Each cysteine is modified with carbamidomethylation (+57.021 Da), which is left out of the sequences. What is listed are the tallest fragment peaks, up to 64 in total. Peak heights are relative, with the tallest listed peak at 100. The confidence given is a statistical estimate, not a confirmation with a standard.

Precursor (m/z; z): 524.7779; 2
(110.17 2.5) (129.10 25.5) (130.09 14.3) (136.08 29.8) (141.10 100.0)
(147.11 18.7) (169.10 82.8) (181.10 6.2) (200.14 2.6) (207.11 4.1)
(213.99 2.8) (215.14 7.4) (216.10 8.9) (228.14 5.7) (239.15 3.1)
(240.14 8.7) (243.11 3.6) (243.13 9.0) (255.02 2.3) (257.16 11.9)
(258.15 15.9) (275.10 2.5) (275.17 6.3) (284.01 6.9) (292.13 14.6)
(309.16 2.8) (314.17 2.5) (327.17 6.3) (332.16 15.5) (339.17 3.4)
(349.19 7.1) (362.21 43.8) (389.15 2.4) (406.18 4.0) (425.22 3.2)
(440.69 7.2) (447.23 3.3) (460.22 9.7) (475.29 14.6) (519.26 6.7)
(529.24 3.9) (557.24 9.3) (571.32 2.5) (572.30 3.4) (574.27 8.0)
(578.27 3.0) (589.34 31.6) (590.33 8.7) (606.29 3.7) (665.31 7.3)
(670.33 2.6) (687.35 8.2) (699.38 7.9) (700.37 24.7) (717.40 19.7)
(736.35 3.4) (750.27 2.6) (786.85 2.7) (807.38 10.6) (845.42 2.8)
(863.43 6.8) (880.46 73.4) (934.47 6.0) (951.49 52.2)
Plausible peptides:
1. PAYQNLSQK (almost certain)
Modified residues: none
Elemental formula: C46H73N13O15
Share of listed intensity explained: 83%
Cleavages seen: 8 of 8
Protein: Biorientation of chromosomes in cell division protein 1-like 2 (BOD1L2, Q8IYS8)
Residues: 67-75
Protein's organism: Homo sapiens
Neutral mass: 1047.541 Da
Order not fixed by the main ion series: none
Fragment assignments:
147.11  y1
275.17  y2
362.21  y3
475.29  y4
589.34  y5
717.40  y6
880.46  y7
951.49  y8
169.10  b2
332.16  b3
460.22  b4
574.27  b5
687.35  b6
129.10  y1-H2O
130.09  y1-NH3
257.16  y2-H2O
258.15  y2-NH3
571.32  y5-H2O
699.38  y6-H2O
700.37  y6-NH3
863.43  y7-NH3
934.47  y8-NH3
557.24  b5-NH3
670.33  b6-NH3
141.10  a2
200.14  NL-CO internal
216.10  SQ internal
228.14  NL internal
243.11  QN internal
292.13  YQ internal
406.18  YQN internal
519.26  YQNL internal
136.08  imm(Y)

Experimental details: The sample originates from Homo sapiens. Protease for the digest: trypsin. Fragmentation used: HCD.